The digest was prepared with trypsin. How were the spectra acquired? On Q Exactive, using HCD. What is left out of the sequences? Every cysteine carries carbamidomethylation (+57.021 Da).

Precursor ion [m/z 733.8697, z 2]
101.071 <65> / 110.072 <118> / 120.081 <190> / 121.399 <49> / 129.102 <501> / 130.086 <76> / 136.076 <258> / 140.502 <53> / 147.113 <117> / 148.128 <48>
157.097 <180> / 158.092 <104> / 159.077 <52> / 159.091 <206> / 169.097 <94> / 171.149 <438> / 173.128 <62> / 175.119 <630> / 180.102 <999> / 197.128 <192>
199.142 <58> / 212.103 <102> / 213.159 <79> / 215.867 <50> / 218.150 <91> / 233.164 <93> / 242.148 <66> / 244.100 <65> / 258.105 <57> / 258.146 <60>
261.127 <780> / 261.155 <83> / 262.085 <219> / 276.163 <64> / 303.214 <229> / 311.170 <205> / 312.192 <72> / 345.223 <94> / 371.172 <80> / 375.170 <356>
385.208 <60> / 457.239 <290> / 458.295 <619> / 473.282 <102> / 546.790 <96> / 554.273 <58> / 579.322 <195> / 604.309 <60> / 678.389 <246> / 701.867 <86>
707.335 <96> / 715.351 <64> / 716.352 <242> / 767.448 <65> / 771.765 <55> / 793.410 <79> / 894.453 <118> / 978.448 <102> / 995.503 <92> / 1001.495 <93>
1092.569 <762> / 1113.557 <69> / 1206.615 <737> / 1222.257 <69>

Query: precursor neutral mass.
That works out to 1465.725 Da: (m/z − 1.00728) × 2.

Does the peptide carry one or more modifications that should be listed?
Yes, the peptide bears oxidation on M2.

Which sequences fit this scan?
IM[+15.9949]NPTTDVFEKR
Confidence: very strong

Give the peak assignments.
{"175.119": "y1", "303.214": "y2", "579.322": "y4", "678.389": "y5", "793.410": "y6", "894.453": "y7", "995.503": "y8", "1092.569": "y9", "546.790": "y9^2+", "1206.615": "y10", "261.127": "b2", "375.170": "b3", "158.092": "y1-17", "197.128": "b2-64", "311.170": "b3-64", "701.867": "p-64^2+", "120.081": "imm. F"}

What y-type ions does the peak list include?
y1, y2, y4, y5, y6, y7, y8, y9 and y10.